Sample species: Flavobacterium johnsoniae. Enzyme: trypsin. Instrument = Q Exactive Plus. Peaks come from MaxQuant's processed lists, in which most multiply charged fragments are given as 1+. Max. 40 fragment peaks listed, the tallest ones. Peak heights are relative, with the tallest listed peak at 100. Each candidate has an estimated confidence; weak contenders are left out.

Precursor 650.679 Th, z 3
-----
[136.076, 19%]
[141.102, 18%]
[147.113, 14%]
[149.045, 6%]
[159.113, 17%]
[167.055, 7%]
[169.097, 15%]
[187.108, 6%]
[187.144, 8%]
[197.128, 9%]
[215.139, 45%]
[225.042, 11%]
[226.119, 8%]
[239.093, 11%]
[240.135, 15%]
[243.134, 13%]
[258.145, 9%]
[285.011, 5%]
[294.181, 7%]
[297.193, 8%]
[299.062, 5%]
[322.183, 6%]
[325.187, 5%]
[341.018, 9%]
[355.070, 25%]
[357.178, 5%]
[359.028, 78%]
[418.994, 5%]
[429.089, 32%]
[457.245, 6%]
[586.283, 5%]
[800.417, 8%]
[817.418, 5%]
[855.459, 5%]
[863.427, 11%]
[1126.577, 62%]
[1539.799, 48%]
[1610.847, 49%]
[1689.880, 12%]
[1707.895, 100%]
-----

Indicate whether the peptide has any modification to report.
Nope.

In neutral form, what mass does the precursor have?
1949.015 Da. Working: subtract the proton mass 1.00728 from the m/z, then multiply by 3.

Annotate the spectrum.
147.113 y1, 294.181 y2, 457.245 y3, 586.283 y4, 800.417 y6, 1126.577 y9, 1539.799 y13, 1610.847 y14, 1707.895 y15, 243.134 b2, 1689.880 y15-H2O, 215.139 a2, 141.102 internal PA-CO, 169.097 internal PA, 226.119 internal PAG, 240.135 internal EK-H2O, 258.145 internal EK, 325.187 internal PAGV, 357.178 internal AGVE, 136.076 imm(Y)

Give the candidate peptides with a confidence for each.
1. ELPAGVEKPTQTLEYFK - secure, 99%

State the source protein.
Xylan alpha-1,2-glucuronidase (Fjoh_1993, A5FIE2), residues 690 to 706.

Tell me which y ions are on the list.
y1, y2, y3, y4, y6, y9, y13, y14 and y15.

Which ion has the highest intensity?
The ion y15 gives the peak at m/z 1707.895; it corresponds to the last 15 residues (PAGVEKPTQTLEYFK), charge 1+.

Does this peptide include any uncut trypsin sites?
No missed sites.